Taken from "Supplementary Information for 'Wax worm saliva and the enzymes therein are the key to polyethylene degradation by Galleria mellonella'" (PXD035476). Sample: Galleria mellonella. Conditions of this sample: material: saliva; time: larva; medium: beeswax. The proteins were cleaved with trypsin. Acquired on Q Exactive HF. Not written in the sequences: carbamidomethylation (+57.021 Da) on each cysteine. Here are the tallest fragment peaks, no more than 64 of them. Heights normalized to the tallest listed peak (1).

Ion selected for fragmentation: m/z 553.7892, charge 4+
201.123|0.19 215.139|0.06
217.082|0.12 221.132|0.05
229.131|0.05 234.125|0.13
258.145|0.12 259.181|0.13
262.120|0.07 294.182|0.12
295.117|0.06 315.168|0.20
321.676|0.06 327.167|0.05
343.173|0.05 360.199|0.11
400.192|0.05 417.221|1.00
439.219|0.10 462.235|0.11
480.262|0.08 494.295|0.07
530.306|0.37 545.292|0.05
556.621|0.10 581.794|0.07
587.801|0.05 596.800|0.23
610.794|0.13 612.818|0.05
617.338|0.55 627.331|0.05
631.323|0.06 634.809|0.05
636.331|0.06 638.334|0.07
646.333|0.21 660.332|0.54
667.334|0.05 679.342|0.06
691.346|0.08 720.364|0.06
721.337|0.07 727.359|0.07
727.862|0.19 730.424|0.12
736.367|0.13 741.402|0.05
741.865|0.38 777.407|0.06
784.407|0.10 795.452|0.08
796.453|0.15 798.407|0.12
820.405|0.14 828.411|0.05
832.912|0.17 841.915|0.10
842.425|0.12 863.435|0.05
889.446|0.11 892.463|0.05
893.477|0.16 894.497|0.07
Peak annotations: y3 at 360.199 | y4 at 417.221 | y5 at 530.306 | y6 at 617.338 | y7 at 730.424 | y8 at 893.477 | y13++ at 736.367 | b5 at 545.292 | b6++ at 321.676 | b7 at 741.402 | b11++ at 610.794 | b12++ at 660.332 | b13++ at 741.865 | b14++ at 798.407 | b15++ at 841.915 | y2-NH3 at 229.131 | y3-NH3 at 343.173 | y4-NH3 at 400.192 | y13-H2O++ at 727.359 | y13-NH3++ at 727.862 | b3-H2O at 327.167 | b15-H2O++ at 832.912 | b16-H2O++ at 889.446 | int. LS at 201.123 | int. KE at 258.145
Ranked matches: {"SKELSPVAEQLVYLSLGNAR with a calcium ion in place of two protons (+37.947 Da) (unlocalised)": "strong"}
From protein: Apolipophorin isoform X1 (LOC113521068, A0A6J1X726)
Residues: 373-392
Measured neutral mass: 2211.128 Da